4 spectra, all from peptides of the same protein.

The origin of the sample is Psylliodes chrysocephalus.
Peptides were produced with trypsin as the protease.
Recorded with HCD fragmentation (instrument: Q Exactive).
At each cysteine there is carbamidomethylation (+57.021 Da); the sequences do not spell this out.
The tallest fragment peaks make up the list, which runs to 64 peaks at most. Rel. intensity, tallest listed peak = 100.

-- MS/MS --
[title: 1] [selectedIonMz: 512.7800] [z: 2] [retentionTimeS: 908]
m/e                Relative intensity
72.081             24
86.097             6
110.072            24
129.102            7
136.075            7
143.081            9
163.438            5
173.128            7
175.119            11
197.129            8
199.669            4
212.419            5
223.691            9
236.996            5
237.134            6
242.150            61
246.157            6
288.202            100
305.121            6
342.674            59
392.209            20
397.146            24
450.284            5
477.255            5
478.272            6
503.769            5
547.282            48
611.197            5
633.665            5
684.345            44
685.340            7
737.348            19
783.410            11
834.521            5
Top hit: AAVVHGSDLR, probability 99%
Ions assigned: {"y(2)": 288.202, "b(3)": 242.150, "y(6)++": 342.674, "y(5)": 547.282, "y(6)": 684.345, "Imm-H": 110.072, "internal HGSD": 397.146, "Imm-V": 72.081, "y(7)++": 392.209, "b(8)": 737.348, "y(1)": 175.119, "y(7)": 783.410, "b(2)": 143.081, "b(5)": 478.272, "Imm-L/I": 86.097, "internal VH": 237.134, "a(5)": 450.284, "y(9)++": 477.255, "prec-H2O++": 503.769}

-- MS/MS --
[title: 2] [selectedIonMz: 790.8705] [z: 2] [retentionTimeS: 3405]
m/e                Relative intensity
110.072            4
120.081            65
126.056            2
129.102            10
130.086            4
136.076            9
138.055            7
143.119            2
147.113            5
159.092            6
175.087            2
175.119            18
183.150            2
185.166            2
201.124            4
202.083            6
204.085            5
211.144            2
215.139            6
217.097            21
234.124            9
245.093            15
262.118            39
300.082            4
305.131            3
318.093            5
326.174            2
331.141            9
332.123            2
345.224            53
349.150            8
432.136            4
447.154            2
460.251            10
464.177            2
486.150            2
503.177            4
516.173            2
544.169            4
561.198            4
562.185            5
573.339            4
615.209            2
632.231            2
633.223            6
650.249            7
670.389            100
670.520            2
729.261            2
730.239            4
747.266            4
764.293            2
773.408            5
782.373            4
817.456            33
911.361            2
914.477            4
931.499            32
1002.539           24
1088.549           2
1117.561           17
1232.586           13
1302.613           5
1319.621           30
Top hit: FNSDDANFPLDGLR, probability 99%
Ions assigned: {"y(6)": 670.389, "Imm-F": 120.081, "y(3)": 345.224, "b(2)": 262.118, "y(7)": 817.456, "y(8)": 931.499, "y(12)": 1319.621, "y(9)": 1002.539, "y(1)": 175.119, "y(10)": 1117.561, "b(2)-NH3": 245.093, "y(11)": 1232.586, "y(4)": 460.251, "a(2)": 234.124, "b(3)-H2O": 331.141, "b(3)": 349.150, "internal NS": 202.083, "internal SDD": 318.093, "internal NSDD": 432.136, "y(5)": 573.339, "y(8)-NH3": 914.477, "b(5)-H2O": 561.198, "internal SDD-H2O": 300.082, "b(4)-NH3": 447.154, "b(3)-NH3": 332.123, "b(6)-H2O": 632.231, "internal PL-CO": 183.150, "internal PL": 211.144, "b(4)": 464.177}

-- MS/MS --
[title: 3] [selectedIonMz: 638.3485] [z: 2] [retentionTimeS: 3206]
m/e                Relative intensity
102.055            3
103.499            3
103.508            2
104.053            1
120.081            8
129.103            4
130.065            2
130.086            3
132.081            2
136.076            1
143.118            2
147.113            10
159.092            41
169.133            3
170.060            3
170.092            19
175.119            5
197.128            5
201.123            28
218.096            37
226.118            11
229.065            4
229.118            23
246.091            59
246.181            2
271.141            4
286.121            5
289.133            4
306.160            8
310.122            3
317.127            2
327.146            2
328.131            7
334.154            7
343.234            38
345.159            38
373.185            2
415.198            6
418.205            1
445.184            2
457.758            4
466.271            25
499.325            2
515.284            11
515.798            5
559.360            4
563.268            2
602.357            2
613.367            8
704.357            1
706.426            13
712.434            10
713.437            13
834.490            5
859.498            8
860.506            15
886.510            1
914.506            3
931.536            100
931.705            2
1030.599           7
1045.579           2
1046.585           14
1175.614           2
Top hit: NMVPQFATVLR, probability 99%
Ions assigned: {"y(8)": 931.536, "b(2)": 246.091, "b(3)": 345.159, "a(2)": 218.096, "internal TV": 201.123, "y(8)++": 466.271, "y(6)": 706.426, "internal PQ": 226.118, "Imm-F": 120.081, "b(3)-NH3": 328.131, "y(9)": 1030.599, "y(1)": 175.119, "y(7)": 834.490, "internal VP": 197.128, "y(5)": 559.360, "b(2)-NH3": 229.065, "y(8)-NH3++": 457.758, "internal VP-CO": 169.133, "y(8)-NH3": 914.506, "internal PQF": 373.185, "b(3)-H2O": 327.146, "Imm-M": 104.053}
Likely interfering peptide: VEWFVNGVPVK [z=2] - y(1) 147.113, b(2) 229.118, y(2) 246.181, y(3) 343.234, b(3) 415.198, y(5) 499.325, y(6) 613.367, y(7) 712.434, y(8) 859.498, y(9) 1045.579

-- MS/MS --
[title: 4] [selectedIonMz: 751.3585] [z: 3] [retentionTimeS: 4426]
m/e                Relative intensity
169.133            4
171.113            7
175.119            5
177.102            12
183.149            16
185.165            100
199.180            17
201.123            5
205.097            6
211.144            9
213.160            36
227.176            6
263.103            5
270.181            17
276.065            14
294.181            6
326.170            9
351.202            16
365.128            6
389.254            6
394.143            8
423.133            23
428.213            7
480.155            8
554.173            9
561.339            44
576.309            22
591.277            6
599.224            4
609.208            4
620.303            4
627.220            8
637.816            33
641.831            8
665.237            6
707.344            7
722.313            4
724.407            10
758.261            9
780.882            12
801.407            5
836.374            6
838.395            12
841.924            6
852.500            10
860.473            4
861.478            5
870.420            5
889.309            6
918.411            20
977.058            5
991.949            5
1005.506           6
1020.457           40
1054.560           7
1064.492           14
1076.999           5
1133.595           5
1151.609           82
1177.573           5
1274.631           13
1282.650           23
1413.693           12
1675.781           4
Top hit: VLGFCDFMMPSDKYPIGFK, probability 99%
Ions assigned: {"a(2)": 185.165, "y(10)": 1151.609, "y(5)": 561.339, "y(17)++": 1020.457, "b(2)": 213.160, "y(11)": 1282.650, "internal FCD": 423.133, "y(10)++": 576.309, "y(15)++": 918.411, "b(3)": 270.181, "y(3)": 351.202, "internal PI-CO": 183.149, "internal CD": 276.065, "y(14)++": 838.395, "y(12)": 1413.693, "y(13)++": 780.882, "internal GF-CO": 177.102, "y(6)": 724.407, "y(7)": 852.500, "internal PI": 211.144, "internal CDFM": 554.173, "y(11)++": 641.831, "internal DFM": 394.143, "internal GFCD": 480.155, "internal LG": 171.113, "y(9)": 1054.560, "y(12)++": 707.344, "internal PSDK": 428.213, "internal GFC": 365.128, "internal PSDKY": 591.277, "internal GF": 205.097, "y(2)": 294.181, "internal DF": 263.103, "y(16)++": 991.949, "y(18)++": 1076.999, "y(10)-H2O": 1133.595, "y(14)": 1675.781}
Likely interfering peptide: IIPLDLTDWDATK [z=2] - b(2) 227.176, y(5) 620.303, y(7) 836.374, y(9) 1064.492, y(10) 1177.573, y(11) 1274.631

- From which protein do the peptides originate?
  Sodium/potassium-transporting ATPase subunit alpha (PSYICH_LOCUS10938, A0A9P0GD64).

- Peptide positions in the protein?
  NMVPQFATVLR (183-193), VLGFCDFMMPSDKYPIGFK (572-590), FNSDDANFPLDGLR (591-604), AAVVHGSDLR (682-691).

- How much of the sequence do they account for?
  Out of 1043 residues, 54; that is 5%.